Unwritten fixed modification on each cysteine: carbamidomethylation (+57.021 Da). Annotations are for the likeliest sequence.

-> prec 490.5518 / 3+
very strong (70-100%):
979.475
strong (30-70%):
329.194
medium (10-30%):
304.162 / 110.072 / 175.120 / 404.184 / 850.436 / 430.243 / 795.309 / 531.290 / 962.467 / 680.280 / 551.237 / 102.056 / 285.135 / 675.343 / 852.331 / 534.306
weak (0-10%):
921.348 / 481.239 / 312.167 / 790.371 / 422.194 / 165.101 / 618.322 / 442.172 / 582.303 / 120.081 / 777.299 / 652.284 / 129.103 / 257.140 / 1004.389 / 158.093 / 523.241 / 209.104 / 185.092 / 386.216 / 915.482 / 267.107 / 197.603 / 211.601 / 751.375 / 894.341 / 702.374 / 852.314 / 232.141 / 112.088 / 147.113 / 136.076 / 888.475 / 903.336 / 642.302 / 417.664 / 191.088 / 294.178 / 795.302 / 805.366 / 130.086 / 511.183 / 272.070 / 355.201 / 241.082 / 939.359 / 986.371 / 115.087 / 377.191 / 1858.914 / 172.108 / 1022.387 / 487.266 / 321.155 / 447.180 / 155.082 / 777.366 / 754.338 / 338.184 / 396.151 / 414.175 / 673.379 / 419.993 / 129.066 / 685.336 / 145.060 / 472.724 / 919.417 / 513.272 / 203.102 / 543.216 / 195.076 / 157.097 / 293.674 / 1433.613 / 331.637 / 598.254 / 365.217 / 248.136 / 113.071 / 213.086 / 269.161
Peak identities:
175.120  y1 +R
232.141  y2 +G
329.194  y3 +P
165.101  y3²⁺
430.243  y4 +T
531.290  y5 +T
618.322  y6 +S
675.343  y7 +G
790.371  y8 +D
919.417  y9 +E
285.135  b2 +HF
422.194  b3 +H
211.601  b3²⁺
551.237  b4 +E
680.280  b5 +E
795.309  b6 +D
852.331  b7 +G
939.359  b8 +S
158.093  y1-NH3
312.167  y3-NH3
404.184  b3-H2O
331.637  b5-H2O²⁺
777.299  b6-H2O
417.664  b7-H2O²⁺
921.348  b8-H2O
257.140  a2
523.241  a4
652.284  a5
145.060  int. GS
155.082  int. PG
185.092  int. TT-H2O
203.102  int. TT
396.151  int. HEE
414.175  int. FHE
511.183  int. HEED
102.056  immonium E
110.072  immonium H
112.088  immonium R-NH3
120.081  immonium F
Interpretation: HFHEEDGSTTPGR
Match probability: 99%
Mods: none
Chemical formula: C61H88N20O23
Precursor error: +0.3 ppm
Matched intensity: 52%
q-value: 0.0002

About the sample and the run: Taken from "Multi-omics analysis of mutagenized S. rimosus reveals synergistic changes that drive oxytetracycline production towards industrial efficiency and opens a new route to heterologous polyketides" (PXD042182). Material from Streptomyces rimosus subsp. rimosus was analysed. Conditions of this sample: material: cells. Proteolytic enzyme: trypsin. MS/MS acquired on Q Exactive HF. Fragments with a clear isotope pattern were recalculated as singly charged ions.